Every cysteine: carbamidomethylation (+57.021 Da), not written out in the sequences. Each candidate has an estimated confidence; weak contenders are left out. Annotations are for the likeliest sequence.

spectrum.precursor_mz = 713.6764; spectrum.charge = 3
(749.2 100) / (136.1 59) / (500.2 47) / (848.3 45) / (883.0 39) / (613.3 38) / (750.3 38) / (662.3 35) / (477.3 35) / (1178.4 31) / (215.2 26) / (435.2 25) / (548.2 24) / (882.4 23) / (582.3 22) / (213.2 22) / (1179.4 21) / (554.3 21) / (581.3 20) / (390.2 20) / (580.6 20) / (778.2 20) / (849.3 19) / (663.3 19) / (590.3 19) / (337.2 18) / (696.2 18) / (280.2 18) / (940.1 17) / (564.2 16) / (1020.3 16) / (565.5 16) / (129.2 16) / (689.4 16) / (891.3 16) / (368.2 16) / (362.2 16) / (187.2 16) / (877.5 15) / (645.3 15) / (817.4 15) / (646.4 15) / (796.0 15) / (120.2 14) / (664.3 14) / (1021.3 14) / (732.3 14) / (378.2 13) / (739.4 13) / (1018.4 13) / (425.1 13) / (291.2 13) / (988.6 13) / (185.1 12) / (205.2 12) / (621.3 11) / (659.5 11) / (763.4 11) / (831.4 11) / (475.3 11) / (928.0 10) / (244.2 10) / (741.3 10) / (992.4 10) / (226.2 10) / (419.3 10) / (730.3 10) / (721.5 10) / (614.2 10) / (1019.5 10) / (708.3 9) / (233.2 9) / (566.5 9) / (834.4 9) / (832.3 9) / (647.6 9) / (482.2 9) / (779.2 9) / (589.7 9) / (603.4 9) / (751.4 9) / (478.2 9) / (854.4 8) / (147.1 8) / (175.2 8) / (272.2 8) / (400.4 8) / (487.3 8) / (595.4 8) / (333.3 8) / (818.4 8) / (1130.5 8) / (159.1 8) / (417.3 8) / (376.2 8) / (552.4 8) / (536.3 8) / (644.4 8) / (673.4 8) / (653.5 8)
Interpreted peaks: y1 = 175.2, y3 = 333.3, y4 = 390.2, y5 = 477.3, y6 = 548.2, y7 = 662.3, y8 = 749.2, y9 = 848.3, y11 = 1018.4, b3 = 435.2, b6 = 778.2, b7 = 891.3, b8 = 1020.3, b10 = 1178.4, b10^2 = 589.7, y7-H2O = 644.4, y8-NH3 = 732.3, b5-H2O or y7-NH3 = 645.3, imm(Y) = 136.1, y5 M+1 = 478.2, y8 M+1 = 750.3, b6 M+1 = 779.2, y9 M+1 = 849.3, y11 M+1 = 1019.5, b10 M+1 = 1179.4
Call: DYRPMDLETGLVSNASGSAR, very strong, 99%
Modified residues: none; Elemental formula: C88H143N27O33S; Precursor mass error: +0.5 ppm; Cleavages seen: 14 of 19; From protein: Ribosomal RNA-processing protein 42 (Rrp42, Q29QQ9); Position in protein: 31-50; Protein's organism: Drosophila melanogaster; Residues the ladder does not order: D1-R3, P4-D6, S18-A19

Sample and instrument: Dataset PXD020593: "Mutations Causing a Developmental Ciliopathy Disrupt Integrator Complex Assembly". The study covers Drosophila melanogaster and Homo sapiens. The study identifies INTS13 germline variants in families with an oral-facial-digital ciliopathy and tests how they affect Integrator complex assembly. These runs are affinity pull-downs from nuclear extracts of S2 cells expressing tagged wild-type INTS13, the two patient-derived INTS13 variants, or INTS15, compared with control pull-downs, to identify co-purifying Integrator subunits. The peptides come from proteins digested with trypsin. Mass spectrometer: Orbitrap Fusion. Expect fragment mass errors of up to 0.5 m/z.